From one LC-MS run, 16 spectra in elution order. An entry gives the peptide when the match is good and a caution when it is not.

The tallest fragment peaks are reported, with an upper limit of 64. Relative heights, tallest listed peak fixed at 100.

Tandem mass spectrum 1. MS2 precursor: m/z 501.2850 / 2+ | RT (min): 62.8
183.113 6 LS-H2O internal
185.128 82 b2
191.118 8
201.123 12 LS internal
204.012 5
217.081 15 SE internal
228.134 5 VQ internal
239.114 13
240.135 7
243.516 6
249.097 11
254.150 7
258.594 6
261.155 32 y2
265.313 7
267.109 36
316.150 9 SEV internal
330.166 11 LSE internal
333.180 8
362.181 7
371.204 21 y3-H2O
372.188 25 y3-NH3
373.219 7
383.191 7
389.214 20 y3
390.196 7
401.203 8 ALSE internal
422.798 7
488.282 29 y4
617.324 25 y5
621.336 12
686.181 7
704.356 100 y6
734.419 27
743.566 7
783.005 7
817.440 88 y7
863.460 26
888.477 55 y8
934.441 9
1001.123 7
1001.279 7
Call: IALSEVQNK
Posterior probability: 99%
Competing matches: none close
Mods: none | Molecular formula: C43H76N12O15 | Backbone bonds with an ion: 7 of 8 | Source protein: Glutamyl-tRNA reductase (hemA, Q93ST4) | Protein's organism: Chlorobaculum tepidum

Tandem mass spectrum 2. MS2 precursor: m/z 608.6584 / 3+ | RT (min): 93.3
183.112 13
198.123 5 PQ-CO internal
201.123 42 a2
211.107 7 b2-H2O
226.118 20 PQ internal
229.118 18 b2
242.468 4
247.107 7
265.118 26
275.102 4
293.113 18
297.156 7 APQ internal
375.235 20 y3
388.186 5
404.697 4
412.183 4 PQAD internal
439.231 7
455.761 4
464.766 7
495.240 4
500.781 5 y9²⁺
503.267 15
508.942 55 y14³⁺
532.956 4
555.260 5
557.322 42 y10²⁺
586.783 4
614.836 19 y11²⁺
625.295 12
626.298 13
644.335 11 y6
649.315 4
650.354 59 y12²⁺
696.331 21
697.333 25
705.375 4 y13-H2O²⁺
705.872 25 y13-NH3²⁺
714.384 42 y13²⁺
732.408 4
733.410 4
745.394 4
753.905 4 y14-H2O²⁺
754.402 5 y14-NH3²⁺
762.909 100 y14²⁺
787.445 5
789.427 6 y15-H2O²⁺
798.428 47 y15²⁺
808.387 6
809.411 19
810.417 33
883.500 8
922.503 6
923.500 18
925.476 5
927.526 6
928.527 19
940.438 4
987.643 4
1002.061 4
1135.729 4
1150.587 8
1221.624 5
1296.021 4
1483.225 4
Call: EVAPQADLSIRPGDTVR
Posterior probability: 99%
Competing matches: none close
Mods: none | Molecular formula: C77H130N24O27 | Backbone bonds with an ion: 9 of 16 | Source protein: Endonuclease MutS2 (mutS2, Q8KFJ2) | Protein's organism: Chlorobaculum tepidum
Looks chimeric with: EYILAADTYR, charge 2, m/z 607.81; its peaks: 293.113 [b2] | 439.231 [y3] | 625.295 [y5] | 696.331 [y6] | 809.411 [y7] | 922.503 [y8]

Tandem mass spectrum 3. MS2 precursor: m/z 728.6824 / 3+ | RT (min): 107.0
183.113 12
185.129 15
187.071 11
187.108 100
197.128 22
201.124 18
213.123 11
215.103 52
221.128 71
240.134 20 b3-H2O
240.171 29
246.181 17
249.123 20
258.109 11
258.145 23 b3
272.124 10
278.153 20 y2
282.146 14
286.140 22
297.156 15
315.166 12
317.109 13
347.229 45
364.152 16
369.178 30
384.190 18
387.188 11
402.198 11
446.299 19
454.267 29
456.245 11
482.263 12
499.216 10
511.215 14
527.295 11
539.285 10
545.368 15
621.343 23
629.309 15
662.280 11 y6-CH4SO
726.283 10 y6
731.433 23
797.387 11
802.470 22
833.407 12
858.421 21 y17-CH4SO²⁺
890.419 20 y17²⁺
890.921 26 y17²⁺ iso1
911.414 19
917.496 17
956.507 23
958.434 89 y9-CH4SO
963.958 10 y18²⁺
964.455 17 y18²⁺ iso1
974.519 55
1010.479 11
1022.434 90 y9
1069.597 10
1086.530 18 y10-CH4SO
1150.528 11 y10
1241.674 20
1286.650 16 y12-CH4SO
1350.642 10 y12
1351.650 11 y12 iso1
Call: GVTFDSGGISLKPAQGM(+15.99)DEMK
Posterior probability: 85%
Competing matches: GVTFDSGGISLKPAQGMDEM(+15.99)K - 5%
Mods: oxidation on M17 | Molecular formula: C92H150N24O33S2 | Backbone bonds with an ion: 7 of 20 | Source protein: Probable cytosol aminopeptidase (pepA, Q8KD74) | Protein's organism: Chlorobaculum tepidum

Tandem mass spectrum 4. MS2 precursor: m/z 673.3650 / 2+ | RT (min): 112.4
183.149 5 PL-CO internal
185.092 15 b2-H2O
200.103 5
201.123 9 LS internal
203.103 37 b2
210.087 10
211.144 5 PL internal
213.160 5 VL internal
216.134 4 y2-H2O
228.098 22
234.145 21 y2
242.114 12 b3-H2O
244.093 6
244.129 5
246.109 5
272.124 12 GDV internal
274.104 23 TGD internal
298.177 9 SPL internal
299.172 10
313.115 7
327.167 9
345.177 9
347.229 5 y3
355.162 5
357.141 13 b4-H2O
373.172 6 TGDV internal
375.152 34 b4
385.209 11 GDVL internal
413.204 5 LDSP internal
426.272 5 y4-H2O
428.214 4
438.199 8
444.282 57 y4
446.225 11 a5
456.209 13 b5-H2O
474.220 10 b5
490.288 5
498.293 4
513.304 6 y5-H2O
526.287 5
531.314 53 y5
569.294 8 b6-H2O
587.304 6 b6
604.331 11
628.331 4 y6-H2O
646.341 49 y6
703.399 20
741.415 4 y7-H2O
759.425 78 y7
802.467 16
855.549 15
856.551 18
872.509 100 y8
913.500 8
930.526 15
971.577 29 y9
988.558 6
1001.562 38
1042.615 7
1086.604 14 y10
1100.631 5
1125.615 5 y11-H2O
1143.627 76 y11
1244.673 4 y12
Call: TTGDVLLDSPLSK
Posterior probability: 99%
Competing matches: none close
Mods: none | Molecular formula: C58H100N14O22 | Backbone bonds with an ion: 11 of 12 | Source protein: Porphobilinogen deaminase (hemC, Q8KCJ4) | Protein's organism: Chlorobaculum tepidum

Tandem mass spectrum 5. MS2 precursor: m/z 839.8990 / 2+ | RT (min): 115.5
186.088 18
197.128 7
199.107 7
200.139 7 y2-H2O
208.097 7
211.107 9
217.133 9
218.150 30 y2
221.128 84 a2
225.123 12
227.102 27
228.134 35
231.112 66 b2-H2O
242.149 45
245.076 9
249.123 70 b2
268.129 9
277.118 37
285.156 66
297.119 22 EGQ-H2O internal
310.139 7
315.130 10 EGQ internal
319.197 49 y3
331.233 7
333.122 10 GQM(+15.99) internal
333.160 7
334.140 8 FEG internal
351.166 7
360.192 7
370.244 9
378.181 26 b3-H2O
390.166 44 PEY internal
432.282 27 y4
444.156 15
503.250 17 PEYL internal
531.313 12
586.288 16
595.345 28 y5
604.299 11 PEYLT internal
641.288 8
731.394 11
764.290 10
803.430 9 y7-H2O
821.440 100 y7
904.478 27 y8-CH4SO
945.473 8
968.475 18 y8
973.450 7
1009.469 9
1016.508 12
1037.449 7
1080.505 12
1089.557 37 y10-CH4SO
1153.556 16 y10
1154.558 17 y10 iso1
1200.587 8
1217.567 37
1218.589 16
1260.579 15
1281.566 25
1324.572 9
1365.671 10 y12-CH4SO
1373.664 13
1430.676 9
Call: FTFEGQM(+15.99)PEYLTAK isolated at M+1
Posterior probability: 90%
Competing matches: none close
Mods: oxidation on M7 | Molecular formula: C77H112N16O24S | Backbone bonds with an ion: 8 of 13

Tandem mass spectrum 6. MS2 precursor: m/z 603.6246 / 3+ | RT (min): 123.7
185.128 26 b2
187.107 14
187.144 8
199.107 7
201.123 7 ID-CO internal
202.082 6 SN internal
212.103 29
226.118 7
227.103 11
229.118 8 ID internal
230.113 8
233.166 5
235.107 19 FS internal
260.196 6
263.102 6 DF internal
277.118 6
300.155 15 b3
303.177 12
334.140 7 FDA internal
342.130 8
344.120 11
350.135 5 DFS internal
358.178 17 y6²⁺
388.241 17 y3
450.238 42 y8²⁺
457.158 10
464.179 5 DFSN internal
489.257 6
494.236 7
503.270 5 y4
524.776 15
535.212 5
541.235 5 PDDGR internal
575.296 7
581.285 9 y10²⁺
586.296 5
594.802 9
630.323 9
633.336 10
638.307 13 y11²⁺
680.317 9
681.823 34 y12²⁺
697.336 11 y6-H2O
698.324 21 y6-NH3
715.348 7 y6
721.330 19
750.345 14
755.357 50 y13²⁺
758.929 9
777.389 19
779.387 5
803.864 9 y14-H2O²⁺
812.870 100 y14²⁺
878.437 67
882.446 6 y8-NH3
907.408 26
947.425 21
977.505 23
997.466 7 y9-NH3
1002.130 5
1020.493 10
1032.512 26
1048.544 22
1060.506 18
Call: AIDFSNFDALPDDGRR
Posterior probability: 99%
Competing matches: none close
Mods: none | Molecular formula: C78H117N23O27 | Backbone bonds with an ion: 9 of 15 | Source protein: Haem-binding domain-containing protein (CT1563, Q8KC63) | Protein's organism: Chlorobaculum tepidum

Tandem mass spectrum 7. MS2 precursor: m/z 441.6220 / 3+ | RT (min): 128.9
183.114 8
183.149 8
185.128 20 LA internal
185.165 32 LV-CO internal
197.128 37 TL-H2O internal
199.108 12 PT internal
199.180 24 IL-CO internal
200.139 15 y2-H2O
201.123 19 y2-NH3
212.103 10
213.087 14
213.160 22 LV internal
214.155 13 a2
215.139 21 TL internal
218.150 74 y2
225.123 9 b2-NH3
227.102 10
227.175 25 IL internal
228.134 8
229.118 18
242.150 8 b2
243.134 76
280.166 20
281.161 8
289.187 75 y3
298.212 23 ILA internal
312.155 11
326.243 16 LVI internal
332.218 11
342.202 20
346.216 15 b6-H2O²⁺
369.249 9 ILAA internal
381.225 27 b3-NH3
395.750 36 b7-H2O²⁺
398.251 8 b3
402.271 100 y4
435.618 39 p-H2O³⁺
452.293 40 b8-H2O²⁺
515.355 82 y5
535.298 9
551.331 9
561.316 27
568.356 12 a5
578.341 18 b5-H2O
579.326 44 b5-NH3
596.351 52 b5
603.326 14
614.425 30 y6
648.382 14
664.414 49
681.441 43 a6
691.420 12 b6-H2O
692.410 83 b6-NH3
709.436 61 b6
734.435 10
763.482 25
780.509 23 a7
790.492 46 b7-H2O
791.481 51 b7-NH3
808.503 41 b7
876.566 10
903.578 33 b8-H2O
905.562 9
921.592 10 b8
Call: QIRPTLVILAAK
Posterior probability: 99%
Competing matches: none close
Mods: none | Molecular formula: C61H111N17O15 | Backbone bonds with an ion: 8 of 11 | Source protein: Polyprenyl synthetase (CT1206, Q8KD49) | Protein's organism: Chlorobaculum tepidum

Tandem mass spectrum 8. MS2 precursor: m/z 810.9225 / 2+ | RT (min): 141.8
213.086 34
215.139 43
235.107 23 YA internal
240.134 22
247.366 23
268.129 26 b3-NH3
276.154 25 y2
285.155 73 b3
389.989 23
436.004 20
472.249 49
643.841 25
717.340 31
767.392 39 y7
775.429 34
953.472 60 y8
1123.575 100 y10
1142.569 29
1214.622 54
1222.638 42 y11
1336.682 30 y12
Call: NGLNVGLWGSYAIEK
Posterior probability: 90%
Competing matches: none close
Mods: none | Molecular formula: C74H113N19O22 | Backbone bonds with an ion: 6 of 14 | Source protein: Uncharacterized protein (CT0984, Q8KDR1) | Protein's organism: Chlorobaculum tepidum

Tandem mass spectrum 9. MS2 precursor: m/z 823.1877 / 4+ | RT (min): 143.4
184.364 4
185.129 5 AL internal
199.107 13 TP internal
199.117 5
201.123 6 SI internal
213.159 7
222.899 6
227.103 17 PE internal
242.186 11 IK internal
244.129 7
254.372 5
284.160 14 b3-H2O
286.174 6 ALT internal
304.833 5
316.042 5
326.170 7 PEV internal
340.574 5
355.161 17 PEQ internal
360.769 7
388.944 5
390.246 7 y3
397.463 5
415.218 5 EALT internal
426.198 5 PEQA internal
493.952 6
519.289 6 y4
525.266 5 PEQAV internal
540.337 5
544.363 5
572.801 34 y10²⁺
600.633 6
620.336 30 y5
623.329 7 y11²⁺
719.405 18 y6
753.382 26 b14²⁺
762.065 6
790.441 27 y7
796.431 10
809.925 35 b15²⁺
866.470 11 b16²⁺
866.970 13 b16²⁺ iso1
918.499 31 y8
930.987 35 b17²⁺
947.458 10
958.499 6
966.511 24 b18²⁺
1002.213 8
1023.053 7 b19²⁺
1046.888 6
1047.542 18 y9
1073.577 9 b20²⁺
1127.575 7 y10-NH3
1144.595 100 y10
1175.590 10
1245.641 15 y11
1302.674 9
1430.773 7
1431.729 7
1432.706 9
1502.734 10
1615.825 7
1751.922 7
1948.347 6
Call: TSIKPEVVVGNHDELLEALTPEQAVTESKR
Posterior probability: 90%
Competing matches: none close
Mods: none | Molecular formula: C142H237N39O50 | Backbone bonds with an ion: 14 of 29 | Source protein: Iron-sulfur cluster-binding protein, gltD family (CT0854, Q8KE38) | Protein's organism: Chlorobaculum tepidum

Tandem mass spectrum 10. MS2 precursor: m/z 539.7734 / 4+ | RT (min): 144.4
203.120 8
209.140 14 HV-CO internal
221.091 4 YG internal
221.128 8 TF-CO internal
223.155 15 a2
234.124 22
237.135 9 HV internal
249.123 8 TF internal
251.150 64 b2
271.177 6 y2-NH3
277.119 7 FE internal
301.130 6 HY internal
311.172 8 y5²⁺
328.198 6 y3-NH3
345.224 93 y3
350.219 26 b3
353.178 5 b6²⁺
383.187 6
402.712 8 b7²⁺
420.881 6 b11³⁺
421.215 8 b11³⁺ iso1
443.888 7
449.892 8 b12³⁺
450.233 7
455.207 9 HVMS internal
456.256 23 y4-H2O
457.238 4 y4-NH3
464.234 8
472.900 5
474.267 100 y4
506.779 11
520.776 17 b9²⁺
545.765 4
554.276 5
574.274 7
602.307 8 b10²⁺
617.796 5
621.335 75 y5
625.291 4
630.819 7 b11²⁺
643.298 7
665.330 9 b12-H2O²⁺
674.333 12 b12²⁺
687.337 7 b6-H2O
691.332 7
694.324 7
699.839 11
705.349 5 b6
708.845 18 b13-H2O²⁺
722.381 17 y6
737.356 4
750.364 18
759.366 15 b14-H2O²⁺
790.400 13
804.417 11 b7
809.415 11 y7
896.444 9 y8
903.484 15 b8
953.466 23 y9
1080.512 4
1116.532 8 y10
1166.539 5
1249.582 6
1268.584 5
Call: IHVMSHVVHYGSSTFEGIR
Posterior probability: 99%
Competing matches: none close
Mods: none | Molecular formula: C96H146N28O27S | Backbone bonds with an ion: 13 of 18 | Source protein: Branched-chain-amino-acid aminotransferase (ilvE, Q8KC21) | Protein's organism: Chlorobaculum tepidum

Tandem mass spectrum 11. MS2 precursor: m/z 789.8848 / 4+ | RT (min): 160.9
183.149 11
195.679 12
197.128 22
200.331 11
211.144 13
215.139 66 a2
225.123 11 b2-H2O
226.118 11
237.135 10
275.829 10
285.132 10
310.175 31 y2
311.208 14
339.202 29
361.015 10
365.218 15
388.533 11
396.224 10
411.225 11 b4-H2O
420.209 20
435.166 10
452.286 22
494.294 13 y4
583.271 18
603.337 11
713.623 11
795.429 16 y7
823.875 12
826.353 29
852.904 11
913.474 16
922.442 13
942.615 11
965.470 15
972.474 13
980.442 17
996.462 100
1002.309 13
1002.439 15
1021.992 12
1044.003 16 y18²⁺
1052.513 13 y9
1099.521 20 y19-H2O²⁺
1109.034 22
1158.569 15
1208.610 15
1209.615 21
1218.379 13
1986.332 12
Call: ELSVEFHVEASAFEREPFEQTAEALYK
Posterior probability: 60%
Competing matches: none close
Looks chimeric with: GAPLIGASAGYTVVLGINEYTGDK, charge 3, m/z 789.41; its peaks: 226.118 [b3] | 339.202 [b4] | 420.209 [y4] | 452.286 [b5] | 583.271 [y5] | 826.353 [y7] | 996.462 [y9] | 1208.610 [y11]

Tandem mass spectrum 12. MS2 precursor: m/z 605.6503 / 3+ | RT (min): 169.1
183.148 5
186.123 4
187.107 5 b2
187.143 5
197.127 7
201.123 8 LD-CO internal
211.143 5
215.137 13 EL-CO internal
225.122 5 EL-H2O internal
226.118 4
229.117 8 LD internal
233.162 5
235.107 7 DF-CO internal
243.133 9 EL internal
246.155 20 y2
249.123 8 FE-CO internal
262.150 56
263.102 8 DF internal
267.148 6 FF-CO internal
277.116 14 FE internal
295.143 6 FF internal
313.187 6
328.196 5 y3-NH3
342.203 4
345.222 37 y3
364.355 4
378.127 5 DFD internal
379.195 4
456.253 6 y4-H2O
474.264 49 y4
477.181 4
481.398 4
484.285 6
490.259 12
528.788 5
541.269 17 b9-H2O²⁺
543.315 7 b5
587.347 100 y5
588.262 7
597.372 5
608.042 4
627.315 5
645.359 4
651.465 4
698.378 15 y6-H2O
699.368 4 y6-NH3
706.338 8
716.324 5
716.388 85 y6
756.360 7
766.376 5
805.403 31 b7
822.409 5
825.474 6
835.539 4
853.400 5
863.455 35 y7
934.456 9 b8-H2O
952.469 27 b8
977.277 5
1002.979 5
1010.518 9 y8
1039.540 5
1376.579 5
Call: VSKLDFDFFELEVAR
Posterior probability: 99%
Competing matches: none close
Mods: none | Molecular formula: C85H127N19O25 | Backbone bonds with an ion: 9 of 14 | Source protein: POTRA domain-containing protein (CT1669, Q8KBW3) | Protein's organism: Chlorobaculum tepidum
Looks chimeric with: VRLDIVEGETLGTGLIESLHDR, charge 4, m/z 606.33; its peaks: 484.285 [b4] | 597.372 [b5] | 627.315 [y5] | 756.360 [y6] | 825.474 [b7] | 1039.540 [y9]

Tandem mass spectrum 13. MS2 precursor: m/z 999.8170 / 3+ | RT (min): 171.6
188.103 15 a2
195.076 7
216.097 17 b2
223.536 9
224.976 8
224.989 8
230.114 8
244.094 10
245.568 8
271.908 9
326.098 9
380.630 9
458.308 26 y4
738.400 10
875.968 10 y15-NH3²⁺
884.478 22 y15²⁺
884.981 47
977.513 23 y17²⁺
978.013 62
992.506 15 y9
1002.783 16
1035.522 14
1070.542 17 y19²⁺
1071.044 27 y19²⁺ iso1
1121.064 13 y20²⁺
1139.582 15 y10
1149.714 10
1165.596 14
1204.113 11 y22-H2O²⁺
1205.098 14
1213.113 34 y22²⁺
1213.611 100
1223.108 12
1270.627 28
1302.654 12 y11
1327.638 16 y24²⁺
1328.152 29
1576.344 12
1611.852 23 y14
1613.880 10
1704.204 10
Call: NTQDNPSTADADRPLVYFGSFQDLLGR
Posterior probability: 90%
Competing matches: none close
Mods: none | Molecular formula: C130H197N37O45 | Backbone bonds with an ion: 12 of 26 | Source protein: Type III restriction system endonuclease, putative (CT1161, Q8KD93) | Protein's organism: Chlorobaculum tepidum

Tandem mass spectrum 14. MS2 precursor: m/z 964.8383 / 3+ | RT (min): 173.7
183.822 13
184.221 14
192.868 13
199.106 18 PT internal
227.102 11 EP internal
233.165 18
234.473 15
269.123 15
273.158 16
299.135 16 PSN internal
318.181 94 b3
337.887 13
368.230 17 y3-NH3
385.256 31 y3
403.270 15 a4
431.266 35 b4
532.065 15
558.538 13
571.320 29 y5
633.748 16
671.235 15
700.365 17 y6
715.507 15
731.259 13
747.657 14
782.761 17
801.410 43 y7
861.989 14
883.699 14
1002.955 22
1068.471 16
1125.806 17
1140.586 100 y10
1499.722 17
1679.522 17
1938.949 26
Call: GLFIIPSNLPTQIDNEPEITEGEPLR
Posterior probability: 90%
Competing matches: none close
Mods: none | Molecular formula: C129H206N32O43 | Backbone bonds with an ion: 7 of 25 | Source protein: non-specific serine/threonine protein kinase (CT1526, Q8KC98) | Protein's organism: Chlorobaculum tepidum

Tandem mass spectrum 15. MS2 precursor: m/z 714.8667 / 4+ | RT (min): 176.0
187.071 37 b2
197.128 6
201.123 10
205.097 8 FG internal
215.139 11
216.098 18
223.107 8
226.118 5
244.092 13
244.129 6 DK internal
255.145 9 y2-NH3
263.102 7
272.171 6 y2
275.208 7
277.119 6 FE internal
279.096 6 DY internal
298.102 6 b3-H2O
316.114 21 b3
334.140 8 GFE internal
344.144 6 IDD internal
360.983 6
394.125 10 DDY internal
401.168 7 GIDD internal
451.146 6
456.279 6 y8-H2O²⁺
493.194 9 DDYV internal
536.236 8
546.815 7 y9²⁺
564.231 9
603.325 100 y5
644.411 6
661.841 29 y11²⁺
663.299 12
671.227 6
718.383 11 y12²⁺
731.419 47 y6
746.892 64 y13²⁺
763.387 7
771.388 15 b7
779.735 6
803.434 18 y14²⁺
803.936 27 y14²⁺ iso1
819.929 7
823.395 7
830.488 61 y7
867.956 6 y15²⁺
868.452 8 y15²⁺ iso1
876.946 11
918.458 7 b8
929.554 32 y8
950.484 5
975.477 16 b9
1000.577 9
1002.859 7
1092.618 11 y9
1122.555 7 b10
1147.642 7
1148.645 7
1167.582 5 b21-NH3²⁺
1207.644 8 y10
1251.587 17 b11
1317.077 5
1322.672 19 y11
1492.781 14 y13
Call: GEEIDKVFGFELGIDDYVVKPFSPR
Posterior probability: 99%
Competing matches: none close
Mods: none | Molecular formula: C133H198N30O40 | Backbone bonds with an ion: 17 of 24 | Source protein: DNA-binding response regulator (CT0656, Q8KEN1) | Protein's organism: Chlorobaculum tepidum

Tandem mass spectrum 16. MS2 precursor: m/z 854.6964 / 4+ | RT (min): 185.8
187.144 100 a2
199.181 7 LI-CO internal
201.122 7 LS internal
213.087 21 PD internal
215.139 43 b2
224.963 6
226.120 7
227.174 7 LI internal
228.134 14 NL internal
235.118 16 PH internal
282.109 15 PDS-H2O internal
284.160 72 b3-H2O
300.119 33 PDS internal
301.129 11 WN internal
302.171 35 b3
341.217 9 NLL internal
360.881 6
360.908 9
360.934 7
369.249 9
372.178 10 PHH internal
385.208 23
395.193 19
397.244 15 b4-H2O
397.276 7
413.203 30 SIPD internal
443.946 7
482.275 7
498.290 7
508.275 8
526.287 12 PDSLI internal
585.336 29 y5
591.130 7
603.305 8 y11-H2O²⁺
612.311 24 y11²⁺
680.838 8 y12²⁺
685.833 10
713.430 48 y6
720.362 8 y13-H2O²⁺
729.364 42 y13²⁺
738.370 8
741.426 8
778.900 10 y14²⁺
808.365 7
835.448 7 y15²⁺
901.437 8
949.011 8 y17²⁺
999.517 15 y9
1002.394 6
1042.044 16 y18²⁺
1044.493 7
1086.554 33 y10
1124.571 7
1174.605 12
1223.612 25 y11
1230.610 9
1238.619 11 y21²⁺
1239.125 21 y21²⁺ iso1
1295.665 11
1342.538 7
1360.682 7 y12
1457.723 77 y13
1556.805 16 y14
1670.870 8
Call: TLSIPDSLIETYWNLLVPHHSGNDKPIAER
Posterior probability: 90%
Competing matches: none close
Mods: none | Molecular formula: C154H239N41O47 | Backbone bonds with an ion: 14 of 29 | Source protein: Tyrosine--tRNA ligase (tyrS, Q8KEW9) | Protein's organism: Chlorobaculum tepidum

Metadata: organism=Chlorobaculum tepidum TLS. Sample details: material: whole cell lysate; time: 20 hours post incubation. The sample was digested using trypsin. For these spectra the fragmentation method was HCD.